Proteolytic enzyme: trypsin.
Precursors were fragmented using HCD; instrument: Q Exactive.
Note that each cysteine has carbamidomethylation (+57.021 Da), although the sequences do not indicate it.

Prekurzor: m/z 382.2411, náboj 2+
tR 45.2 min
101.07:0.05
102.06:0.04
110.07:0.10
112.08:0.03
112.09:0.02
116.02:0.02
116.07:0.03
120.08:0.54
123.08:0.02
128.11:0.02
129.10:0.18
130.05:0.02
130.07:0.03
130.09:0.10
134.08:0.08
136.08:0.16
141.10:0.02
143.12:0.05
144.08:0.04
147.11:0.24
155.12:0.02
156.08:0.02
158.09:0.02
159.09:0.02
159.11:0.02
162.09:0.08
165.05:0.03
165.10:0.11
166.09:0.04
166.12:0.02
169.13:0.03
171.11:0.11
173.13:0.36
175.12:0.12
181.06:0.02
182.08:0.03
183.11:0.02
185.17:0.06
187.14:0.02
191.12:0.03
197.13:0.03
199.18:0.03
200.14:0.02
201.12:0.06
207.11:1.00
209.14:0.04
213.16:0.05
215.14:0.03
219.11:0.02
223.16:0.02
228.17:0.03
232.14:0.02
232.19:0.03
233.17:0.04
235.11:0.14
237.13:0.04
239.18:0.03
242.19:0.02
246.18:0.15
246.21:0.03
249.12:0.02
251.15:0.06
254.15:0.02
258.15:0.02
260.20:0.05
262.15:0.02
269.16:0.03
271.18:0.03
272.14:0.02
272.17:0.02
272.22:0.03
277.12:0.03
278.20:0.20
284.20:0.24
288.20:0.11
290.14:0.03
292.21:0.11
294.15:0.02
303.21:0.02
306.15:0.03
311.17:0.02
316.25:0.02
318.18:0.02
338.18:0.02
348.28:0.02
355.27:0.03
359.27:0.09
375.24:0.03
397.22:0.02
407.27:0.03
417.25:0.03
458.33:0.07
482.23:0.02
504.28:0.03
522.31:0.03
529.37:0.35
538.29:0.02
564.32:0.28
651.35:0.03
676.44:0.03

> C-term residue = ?
K (lysine).

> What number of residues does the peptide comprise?
Residues: 7.

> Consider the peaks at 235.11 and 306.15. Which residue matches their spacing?
The step is 71.04; alanine (A) has residue mass 71.04 and matches it.

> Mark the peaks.
120.08 -> Imm-F, 129.10 -> y1-H2O, 130.09 -> y1-NH3, 147.11 -> y1, 207.11 -> a2, 228.17 -> y2-H2O, 235.11 -> b2, 246.18 -> y2, 284.20 -> internal AVL, 306.15 -> b3, 318.18 -> internal FAV, 359.27 -> y3, 458.33 -> y4, 529.37 -> y5, 676.44 -> y6

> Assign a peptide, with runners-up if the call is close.
SFAVLVK
Est. probability: 0.99